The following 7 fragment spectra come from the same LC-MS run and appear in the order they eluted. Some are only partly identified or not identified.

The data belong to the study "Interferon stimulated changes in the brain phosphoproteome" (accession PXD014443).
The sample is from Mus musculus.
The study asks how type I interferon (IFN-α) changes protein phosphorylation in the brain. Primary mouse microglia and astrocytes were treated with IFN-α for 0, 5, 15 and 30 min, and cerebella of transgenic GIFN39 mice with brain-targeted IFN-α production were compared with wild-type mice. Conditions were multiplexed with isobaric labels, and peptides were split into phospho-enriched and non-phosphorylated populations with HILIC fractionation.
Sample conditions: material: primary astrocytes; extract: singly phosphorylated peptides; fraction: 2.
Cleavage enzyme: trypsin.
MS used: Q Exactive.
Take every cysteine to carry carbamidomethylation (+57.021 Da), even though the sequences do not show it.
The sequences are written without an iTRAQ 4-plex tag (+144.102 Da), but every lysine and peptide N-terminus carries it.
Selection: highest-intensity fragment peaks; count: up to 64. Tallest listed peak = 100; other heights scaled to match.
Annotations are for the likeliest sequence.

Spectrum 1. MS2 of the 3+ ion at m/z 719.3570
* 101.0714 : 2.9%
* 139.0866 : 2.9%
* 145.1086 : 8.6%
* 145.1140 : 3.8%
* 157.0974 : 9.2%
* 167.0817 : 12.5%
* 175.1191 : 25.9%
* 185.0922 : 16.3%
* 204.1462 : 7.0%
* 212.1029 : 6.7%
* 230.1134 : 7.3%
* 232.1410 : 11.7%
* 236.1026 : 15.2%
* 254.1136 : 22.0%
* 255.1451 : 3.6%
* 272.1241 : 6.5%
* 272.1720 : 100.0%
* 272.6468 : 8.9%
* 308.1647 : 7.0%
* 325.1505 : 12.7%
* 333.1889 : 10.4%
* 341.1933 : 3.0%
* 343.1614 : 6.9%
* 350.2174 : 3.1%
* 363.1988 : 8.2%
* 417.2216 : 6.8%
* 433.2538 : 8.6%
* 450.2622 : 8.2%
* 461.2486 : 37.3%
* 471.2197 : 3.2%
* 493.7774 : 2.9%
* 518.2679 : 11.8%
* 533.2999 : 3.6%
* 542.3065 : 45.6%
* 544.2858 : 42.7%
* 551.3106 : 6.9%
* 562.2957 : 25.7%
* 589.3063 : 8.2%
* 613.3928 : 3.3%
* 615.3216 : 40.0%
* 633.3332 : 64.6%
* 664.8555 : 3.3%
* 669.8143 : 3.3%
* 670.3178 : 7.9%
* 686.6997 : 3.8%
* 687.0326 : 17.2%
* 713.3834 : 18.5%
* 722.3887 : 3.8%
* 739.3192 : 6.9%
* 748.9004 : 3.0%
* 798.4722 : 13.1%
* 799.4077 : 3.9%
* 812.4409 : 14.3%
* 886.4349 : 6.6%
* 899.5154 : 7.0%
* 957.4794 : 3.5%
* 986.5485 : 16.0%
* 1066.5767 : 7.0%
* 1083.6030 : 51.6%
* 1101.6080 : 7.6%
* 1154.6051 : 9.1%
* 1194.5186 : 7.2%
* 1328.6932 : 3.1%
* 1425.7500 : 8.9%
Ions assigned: 175.12 [y1 +R] | 272.17 [y2 +P] | 232.14 [b1 +S] | 333.19 [b2 +T] | 461.25 [b3 +Q] | 562.30 [b4 +T] | 633.33 [b5 +A] | 255.15 [y2-17] | 341.19 [y3-98] | 613.39 [y4-98] | 798.47 [y6-98] | 899.52 [y7-98] | 450.26 [y7-98^2] | 986.55 [y8-98] | 493.78 [y8-98^2] | 1083.60 [y9-98] | 542.31 [y9-98^2] | 1328.69 [y12-98] | 664.86 [y12-98^2] | 1425.75 [y13-98] | 713.38 [y13-98^2] | 748.90 [y14-98^2] | 544.29 [b4-18] | 615.32 [b5-18] | 799.41 [b7-18] | 886.43 [b8-18] | 957.48 [b9-18] | 204.15 [a1] | 433.25 [a3] | 686.70 [precursor-98^3] | 157.10 [internal PS-28] | 167.08 [internal PS-18] | 185.09 [internal PS] | 212.10 [internal TQ-18] | 230.11 [internal TQ] | 254.11 [internal PSS-18] | 272.12 [internal PSS] | 343.16 [internal APSS] | 471.22 [internal PSTGQ] | 101.07 [Q immonium] | 145.11 [whole tag]
Matches:
  STQTAPSSAPSTGQKS[Phospho]PR (prob. 99%)

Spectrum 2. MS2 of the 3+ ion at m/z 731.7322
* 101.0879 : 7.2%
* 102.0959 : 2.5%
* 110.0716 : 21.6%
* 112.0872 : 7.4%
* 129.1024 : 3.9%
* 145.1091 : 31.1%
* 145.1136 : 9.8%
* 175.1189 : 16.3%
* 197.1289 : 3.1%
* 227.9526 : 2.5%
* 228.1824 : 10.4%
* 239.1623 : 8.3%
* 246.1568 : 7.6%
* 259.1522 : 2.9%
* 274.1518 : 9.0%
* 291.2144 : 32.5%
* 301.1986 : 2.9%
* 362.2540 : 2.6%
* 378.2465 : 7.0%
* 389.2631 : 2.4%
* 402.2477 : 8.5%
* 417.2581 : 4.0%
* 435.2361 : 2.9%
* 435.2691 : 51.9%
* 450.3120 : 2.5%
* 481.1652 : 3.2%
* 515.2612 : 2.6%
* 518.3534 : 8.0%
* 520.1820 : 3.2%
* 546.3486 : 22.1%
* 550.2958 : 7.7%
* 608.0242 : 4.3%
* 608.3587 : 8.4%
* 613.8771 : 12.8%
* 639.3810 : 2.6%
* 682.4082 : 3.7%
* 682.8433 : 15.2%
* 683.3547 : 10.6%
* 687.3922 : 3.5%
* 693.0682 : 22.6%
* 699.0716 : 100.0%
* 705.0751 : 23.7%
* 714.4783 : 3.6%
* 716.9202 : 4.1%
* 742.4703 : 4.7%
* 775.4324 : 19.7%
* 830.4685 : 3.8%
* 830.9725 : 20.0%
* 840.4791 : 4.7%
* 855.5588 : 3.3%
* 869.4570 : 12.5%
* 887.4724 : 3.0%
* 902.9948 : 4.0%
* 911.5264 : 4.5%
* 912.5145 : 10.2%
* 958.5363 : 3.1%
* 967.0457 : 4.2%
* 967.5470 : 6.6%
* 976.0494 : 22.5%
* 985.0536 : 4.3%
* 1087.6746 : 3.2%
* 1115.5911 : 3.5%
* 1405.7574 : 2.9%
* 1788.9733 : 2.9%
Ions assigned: 291.21 [y1 +K] | 378.25 [y2 +S] | 435.27 [y3 +G] | 550.30 [y4 +D] | 274.15 [b1 +E] | 546.35 [b2 +K] | 742.47 [b4 +PV] | 855.56 [b5 +L] | 613.88 [b8^2 +QSR] | 682.41 [b9^2 +H] | 417.26 [y3-18] | 869.46 [y7-98] | 435.24 [y7-98^2] | 775.43 [y13-98^2] | 911.53 [y14-98^2] | 716.92 [b10-98^2] | 830.97 [b12-98^2] | 902.99 [b14-98^2] | 246.16 [a1] | 518.35 [a2] | 714.48 [a4] | 699.07 [precursor-98^3] | 197.13 [internal PV] | 110.07 [H immonium] | 112.09 [R-17 immonium] | 145.11 [whole tag]
Matches:
  EKPVLQSRHS[Phospho]LDGSK (prob. 98%)

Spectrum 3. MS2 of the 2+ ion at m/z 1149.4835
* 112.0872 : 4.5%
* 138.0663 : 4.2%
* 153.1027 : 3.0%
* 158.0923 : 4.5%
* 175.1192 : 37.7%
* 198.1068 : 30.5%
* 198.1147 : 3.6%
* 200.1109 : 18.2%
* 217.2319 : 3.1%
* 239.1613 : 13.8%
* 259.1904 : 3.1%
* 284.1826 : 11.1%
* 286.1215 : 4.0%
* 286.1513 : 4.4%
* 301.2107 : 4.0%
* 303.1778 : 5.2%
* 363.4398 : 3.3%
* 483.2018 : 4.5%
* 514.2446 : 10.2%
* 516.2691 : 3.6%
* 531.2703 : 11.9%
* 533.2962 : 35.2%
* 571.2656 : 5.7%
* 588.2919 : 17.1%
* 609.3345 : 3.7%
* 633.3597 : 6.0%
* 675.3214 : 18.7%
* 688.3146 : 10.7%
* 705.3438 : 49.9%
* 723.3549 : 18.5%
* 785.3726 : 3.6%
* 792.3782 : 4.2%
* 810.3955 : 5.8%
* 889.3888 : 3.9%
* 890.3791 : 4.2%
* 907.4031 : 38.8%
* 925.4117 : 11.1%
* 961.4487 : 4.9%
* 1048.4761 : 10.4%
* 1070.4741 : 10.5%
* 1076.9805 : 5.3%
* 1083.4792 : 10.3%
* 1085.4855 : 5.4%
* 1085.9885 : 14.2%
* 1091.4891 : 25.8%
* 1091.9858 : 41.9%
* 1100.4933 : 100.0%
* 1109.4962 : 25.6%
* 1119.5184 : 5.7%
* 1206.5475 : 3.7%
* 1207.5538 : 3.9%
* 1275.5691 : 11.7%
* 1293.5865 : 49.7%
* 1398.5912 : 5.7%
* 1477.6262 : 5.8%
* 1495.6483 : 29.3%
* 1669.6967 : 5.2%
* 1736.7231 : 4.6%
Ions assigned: 175.12 [y1 +R] | 303.18 [y3 +GA] | 531.27 [y5 +PM] | 588.29 [y6 +G] | 675.32 [y7 +S] | 961.45 [y10 +SAQ] | 1048.48 [y11 +S] | 1119.52 [y12 +A] | 1206.55 [y13 +S] | 1293.59 [y14 +S] | 1495.65 [y16 +SD] | 301.21 [b1 +R] | 158.09 [y1-17] | 286.15 [y3-17] | 514.24 [y5-17] | 571.27 [y6-17] | 785.37 [y8-18] | 1275.57 [y14-18] | 1477.63 [y16-18] | 1736.72 [y19-98] | 533.30 [b3-98] | 705.34 [b5-98] | 792.38 [b6-98] | 907.40 [b7-98] | 1669.70 [b16-98] | 1100.49 [precursor-98^2] | 286.12 [internal GPM] | 112.09 [R-17 immonium] | 1207.55 [y13 M+1]
Matches:
  RYS[Phospho]GDSDSSASSAQSGPMGAR (prob. 80%)
  RYSGDS[Phospho]DSSASSAQSGPMGAR (prob. 15%)

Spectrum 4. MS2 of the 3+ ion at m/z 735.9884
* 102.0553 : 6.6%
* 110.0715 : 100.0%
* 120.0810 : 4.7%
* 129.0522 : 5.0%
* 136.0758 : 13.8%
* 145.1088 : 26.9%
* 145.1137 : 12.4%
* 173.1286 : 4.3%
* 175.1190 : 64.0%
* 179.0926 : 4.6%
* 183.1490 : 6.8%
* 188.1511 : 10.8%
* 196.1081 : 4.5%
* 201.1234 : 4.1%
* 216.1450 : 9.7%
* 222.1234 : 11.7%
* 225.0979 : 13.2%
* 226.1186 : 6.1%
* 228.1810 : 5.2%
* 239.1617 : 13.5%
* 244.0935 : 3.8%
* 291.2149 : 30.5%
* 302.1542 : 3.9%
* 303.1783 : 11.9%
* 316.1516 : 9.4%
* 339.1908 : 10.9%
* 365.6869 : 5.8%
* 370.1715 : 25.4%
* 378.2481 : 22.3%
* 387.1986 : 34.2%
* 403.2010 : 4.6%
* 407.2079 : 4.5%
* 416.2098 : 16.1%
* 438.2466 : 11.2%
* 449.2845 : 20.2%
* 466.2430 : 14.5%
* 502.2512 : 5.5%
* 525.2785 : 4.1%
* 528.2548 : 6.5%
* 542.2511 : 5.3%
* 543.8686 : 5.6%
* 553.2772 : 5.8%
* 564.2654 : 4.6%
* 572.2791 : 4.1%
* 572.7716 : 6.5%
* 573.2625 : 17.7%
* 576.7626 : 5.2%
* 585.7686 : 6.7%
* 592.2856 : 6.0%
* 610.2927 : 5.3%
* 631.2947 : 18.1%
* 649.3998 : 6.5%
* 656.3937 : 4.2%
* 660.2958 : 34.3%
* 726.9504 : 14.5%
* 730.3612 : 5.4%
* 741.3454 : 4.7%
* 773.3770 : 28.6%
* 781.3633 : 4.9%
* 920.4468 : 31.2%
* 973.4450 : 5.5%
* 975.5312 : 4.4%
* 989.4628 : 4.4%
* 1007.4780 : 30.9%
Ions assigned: 175.12 [y1 +R] | 387.20 [y3 +PD] | 573.26 [y5 +GE] | 660.30 [y6 +S] | 773.38 [y7 +I] | 920.45 [y8 +F] | 1007.48 [y9 +S] | 572.77 [y10^2 +H] | 216.15 [b1 +A] | 303.18 [b2 +S] | 466.24 [b3 +Y] | 553.28 [b4 +S] | 610.29 [b5 +G] | 370.17 [y3-17] | 989.46 [y9-18] | 564.27 [y10-17^2] | 592.29 [b5-18] | 188.15 [a1] | 438.25 [a3] | 525.28 [a4] | 173.13 [internal IS-28] | 201.12 [internal IS] | 225.10 [internal SH] | 102.06 [E immonium] | 110.07 [H immonium] | 120.08 [F immonium] | 136.08 [Y immonium] | 145.11 [whole tag]
Matches:
  ASYSGTS[Phospho]PSHSFISGEPDR (prob. 70%)
  ASYSGTSPS[Phospho]HSFISGEPDR (prob. 15%)
  ASYSGT[Phospho]SPSHSFISGEPDR (prob. 10%)

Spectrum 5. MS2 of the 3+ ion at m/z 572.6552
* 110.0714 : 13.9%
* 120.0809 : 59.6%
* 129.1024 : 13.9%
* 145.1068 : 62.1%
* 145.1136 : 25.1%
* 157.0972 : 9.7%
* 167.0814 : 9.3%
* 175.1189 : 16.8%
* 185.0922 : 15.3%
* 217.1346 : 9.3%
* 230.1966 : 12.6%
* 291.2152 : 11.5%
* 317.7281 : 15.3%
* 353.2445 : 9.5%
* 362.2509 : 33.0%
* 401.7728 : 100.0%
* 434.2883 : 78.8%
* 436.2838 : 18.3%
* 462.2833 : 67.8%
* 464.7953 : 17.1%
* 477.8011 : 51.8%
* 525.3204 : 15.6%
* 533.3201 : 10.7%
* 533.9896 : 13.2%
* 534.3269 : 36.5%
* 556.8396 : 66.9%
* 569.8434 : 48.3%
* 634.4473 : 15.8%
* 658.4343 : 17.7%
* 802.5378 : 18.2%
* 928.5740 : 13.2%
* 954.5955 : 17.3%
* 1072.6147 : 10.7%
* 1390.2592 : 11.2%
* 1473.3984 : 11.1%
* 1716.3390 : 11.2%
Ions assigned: 291.22 [y1 +K] | 362.25 [y2 +A] | 634.45 [y3 +K] | 317.73 [y3^2] | 353.24 [y4^2 +A] | 802.54 [y5 +P] | 401.77 [y5^2] | 462.28 [b3 +IGF] | 436.28 [y6-98^2] | 230.20 [a1] | 434.29 [a3] | 157.10 [internal PS-28] | 167.08 [internal PS-18] | 185.09 [internal PS] | 120.08 [F immonium]
Matches:
  IGFPSTS[Phospho]PAKAK (prob. 95%)

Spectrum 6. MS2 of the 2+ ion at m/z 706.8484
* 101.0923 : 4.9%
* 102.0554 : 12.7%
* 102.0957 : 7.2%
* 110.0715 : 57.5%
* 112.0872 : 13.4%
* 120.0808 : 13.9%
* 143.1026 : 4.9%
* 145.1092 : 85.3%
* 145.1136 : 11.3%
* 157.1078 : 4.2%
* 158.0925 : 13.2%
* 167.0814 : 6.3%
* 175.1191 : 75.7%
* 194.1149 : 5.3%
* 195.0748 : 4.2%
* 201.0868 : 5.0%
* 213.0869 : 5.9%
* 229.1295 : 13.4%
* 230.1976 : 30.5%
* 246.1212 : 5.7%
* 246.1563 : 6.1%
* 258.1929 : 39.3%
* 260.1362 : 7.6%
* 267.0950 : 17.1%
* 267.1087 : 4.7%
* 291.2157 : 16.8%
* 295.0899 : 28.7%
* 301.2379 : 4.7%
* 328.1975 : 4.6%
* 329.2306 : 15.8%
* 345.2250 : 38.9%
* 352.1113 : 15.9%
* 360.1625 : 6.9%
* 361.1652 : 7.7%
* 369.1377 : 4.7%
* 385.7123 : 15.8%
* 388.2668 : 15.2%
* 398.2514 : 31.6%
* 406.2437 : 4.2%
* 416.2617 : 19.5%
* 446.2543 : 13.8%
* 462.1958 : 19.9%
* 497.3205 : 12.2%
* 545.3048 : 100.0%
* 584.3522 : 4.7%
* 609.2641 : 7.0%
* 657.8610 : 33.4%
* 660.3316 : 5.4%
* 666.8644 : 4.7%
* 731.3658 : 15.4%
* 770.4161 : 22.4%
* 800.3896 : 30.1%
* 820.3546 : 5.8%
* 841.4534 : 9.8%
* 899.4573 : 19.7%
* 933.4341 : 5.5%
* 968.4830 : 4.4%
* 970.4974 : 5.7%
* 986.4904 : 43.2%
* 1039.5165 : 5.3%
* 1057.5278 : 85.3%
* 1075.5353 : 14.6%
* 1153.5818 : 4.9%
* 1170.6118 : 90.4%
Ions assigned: 175.12 [y1 +R] | 246.16 [y2 +A] | 345.23 [y3 +V] | 545.30 [y5 +AE] | 660.33 [y6 +D] | 731.37 [y7 +A] | 258.19 [b1 +L] | 329.23 [b2 +A] | 416.26 [b3 +S] | 157.11 [y1-18] | 158.09 [y1-17] | 229.13 [y2-17] | 328.20 [y3-17] | 800.39 [y8-98] | 899.46 [y9-98] | 986.49 [y10-98] | 1057.53 [y11-98] | 398.25 [b3-18] | 497.32 [b4-18] | 584.35 [b5-98] | 770.42 [b7-98] | 841.45 [b8-98] | 970.50 [b9-98] | 230.20 [a1] | 301.24 [a2] | 388.27 [a3] | 657.86 [precursor-98^2] | 201.09 [internal AE] | 102.06 [E immonium] | 112.09 [R-17 immonium] | 145.11 [whole tag]
Matches:
  LASVS[Phospho]ADAEVAR (prob. 99%)

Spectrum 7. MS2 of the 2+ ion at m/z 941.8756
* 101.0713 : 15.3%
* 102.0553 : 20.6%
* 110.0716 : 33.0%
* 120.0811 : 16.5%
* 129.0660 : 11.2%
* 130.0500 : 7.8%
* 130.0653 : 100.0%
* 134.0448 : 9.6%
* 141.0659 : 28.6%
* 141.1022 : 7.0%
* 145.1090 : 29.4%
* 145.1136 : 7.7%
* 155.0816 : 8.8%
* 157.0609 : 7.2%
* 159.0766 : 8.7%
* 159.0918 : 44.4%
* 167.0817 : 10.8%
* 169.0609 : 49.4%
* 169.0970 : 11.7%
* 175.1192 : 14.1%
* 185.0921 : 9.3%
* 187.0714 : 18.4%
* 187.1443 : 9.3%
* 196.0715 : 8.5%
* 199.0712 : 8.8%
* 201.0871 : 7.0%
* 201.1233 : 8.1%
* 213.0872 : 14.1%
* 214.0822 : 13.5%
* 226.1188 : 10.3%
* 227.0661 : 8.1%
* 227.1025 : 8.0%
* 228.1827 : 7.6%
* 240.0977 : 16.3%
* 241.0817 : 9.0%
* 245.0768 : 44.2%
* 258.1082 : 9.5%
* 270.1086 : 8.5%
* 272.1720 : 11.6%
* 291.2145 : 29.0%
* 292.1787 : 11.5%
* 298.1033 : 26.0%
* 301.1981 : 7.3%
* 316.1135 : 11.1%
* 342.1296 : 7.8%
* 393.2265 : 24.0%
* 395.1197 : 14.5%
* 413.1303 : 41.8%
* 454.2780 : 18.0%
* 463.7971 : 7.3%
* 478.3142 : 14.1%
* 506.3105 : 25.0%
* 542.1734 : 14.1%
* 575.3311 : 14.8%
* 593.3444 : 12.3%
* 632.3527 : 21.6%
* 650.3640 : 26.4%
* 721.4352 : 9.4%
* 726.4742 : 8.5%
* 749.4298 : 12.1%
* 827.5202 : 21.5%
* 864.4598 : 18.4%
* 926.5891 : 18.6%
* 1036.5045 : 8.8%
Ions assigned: 134.04 [y1 +D] | 292.18 [b1 +F] | 393.23 [b2 +T] | 506.31 [b3 +L] | 593.34 [b4 +S] | 650.36 [b5 +G] | 749.43 [b6 +V] | 864.46 [b7 +D] | 1036.50 [b9 +GD] | 245.08 [y2-18] | 575.33 [b4-18] | 632.35 [b5-18] | 478.31 [a3] | 721.44 [a6] | 102.06 [E immonium] | 120.08 [F immonium] | 159.09 [W immonium] | 145.11 [whole tag]
Matches:
  FTLSGVDGDS[Phospho]WSSGED (prob. 55%)
  FTLSGVDGDSWS[Phospho]SGED (prob. 30%)
  FTLSGVDGDSWSS[Phospho]GED (prob. 10%)